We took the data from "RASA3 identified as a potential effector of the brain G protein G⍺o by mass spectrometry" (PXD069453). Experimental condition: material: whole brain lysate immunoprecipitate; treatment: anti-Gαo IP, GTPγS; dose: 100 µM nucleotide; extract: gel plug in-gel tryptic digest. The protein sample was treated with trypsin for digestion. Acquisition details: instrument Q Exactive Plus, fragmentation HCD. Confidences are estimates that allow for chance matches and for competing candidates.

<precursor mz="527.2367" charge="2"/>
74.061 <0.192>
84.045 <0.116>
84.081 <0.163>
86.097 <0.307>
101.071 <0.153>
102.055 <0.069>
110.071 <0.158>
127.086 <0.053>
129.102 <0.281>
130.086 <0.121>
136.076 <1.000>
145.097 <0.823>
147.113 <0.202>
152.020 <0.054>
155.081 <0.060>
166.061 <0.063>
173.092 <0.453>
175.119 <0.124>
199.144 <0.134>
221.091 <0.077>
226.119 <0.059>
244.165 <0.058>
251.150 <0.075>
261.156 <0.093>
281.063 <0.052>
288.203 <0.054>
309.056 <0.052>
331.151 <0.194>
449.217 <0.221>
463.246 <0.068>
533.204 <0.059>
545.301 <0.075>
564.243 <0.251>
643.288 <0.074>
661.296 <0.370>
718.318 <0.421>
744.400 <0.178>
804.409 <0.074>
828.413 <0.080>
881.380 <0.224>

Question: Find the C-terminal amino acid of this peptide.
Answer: It is lysine (K).

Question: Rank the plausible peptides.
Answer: TAYGPN(+0.98)GMNK
Match probability: 99%
Competing matches: none found

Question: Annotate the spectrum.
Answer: 74.061 = a(1), 84.081 = immonium K-NH3, 129.102 = y(1)-H2O, 130.086 = y(1)-NH3, 136.076 = immonium Y, 145.097 = a(2), 147.113 = y(1), 155.081 = b(2)-H2O, 173.092 = b(2), 221.091 = internal YG, 261.156 = y(2), 331.151 = y(6)++, 449.217 = y(4), 564.243 = y(5), 661.296 = y(6), 718.318 = y(7), 881.380 = y(8)

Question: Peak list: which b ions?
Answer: b2.

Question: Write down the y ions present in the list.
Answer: y1, y2, y4, y5, y6, y7 and y8.